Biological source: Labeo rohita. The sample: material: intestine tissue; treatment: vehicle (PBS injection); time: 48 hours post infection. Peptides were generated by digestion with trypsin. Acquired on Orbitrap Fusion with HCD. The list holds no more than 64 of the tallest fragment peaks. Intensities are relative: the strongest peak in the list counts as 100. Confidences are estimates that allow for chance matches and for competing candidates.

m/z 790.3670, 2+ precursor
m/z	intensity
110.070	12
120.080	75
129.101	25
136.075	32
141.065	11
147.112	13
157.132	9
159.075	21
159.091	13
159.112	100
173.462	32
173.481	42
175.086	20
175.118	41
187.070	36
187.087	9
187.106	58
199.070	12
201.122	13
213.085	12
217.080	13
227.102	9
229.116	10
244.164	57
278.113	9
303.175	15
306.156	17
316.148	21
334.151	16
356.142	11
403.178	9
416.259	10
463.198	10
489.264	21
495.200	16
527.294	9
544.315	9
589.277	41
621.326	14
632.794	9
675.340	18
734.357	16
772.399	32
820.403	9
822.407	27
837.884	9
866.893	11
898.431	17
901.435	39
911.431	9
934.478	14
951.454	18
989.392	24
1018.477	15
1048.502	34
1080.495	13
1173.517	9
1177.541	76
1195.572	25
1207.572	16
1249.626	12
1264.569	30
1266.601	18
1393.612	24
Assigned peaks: y1 at 147.112, y5 at 489.264, y6 at 675.340, y7 at 822.407, y8 at 951.454, y9 at 1080.495, y10 at 1177.541, y10 2+ at 589.277, y11 at 1264.569, y11 2+ at 632.794, y12 at 1393.612, b2 at 187.106, b3 at 316.148, b4 at 403.178, y1-H2O at 129.101, y2-NH3 at 201.122, a2 at 159.112, internal ES-H2O at 199.070, internal ES at 217.080, internal PE at 227.102, internal VE at 229.116, internal FW-CO at 306.156, internal FW at 334.151, internal PEE at 356.142, internal EFW at 463.198, immonium F at 120.080, immonium W at 159.091
Possible peptides:
  SVESPEEFWGDVAK (99%)
Formula: C71H102N16O25
Mass error: -0.5 ppm
Bonds covered: 9 of 13
Neutral mass: 1578.719 Da